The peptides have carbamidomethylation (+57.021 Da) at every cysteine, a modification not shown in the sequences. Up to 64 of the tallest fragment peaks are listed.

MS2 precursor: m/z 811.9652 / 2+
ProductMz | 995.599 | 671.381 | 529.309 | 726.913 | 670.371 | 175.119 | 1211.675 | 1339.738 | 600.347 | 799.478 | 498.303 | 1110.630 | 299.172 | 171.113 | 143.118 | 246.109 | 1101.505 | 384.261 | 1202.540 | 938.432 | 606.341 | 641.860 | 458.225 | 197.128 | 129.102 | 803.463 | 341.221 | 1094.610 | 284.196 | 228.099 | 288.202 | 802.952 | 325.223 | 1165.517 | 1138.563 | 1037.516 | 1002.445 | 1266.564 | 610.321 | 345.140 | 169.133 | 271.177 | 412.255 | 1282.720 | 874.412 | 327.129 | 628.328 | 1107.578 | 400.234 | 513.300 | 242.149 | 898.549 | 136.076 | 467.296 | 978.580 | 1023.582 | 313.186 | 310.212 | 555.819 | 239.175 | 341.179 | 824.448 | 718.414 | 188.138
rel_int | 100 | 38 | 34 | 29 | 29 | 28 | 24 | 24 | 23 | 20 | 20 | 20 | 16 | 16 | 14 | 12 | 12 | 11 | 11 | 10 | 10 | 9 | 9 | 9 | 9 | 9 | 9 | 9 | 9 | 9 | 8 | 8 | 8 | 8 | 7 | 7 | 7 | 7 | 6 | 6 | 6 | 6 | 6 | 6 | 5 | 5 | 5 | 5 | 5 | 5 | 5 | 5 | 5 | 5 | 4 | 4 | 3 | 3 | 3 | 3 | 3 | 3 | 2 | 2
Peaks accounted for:
175.12  y1
288.20  y2
529.31  y5
600.35  y6
671.38  y7
799.48  y8
898.55  y9
995.60  y10
498.30  y10(2+)
1110.63  y11
555.82  y11(2+)
1211.68  y12
606.34  y12(2+)
1282.72  y13
641.86  y13(2+)
1339.74  y14
670.37  y14(2+)
726.91  y15(2+)
171.11  b2
284.20  b3
341.22  b4
412.26  b5
513.30  b6
628.33  b7
824.45  b9
1023.58  b11
271.18  y2-NH3
978.58  y10-NH3
610.32  b7-H2O
143.12  a2
384.26  a5
802.95  p-H2O(2+)
169.13  int. PV-CO
197.13  int. PV
242.15  int. IGA
325.22  int. PVK
345.14  int. GATD
467.30  int. PVKAA
Best match: GLIGATDPVKAAPGSLR
How sure: 99%
PTMs: none
Molecular formula: C71H123N21O22
Monoisotopic mass: 1621.9152 Da
Precursor mass error: +0.4 ppm
Matched intensity: 76%
Backbone bonds with an ion: 13 of 16
Neutral mass: 1621.916 Da

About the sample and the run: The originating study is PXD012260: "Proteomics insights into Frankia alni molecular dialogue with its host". Origin (species): Frankia alni ACN14a. Conditions of this sample: strain: ACN14a. Digest: trypsin. Run on Q Exactive.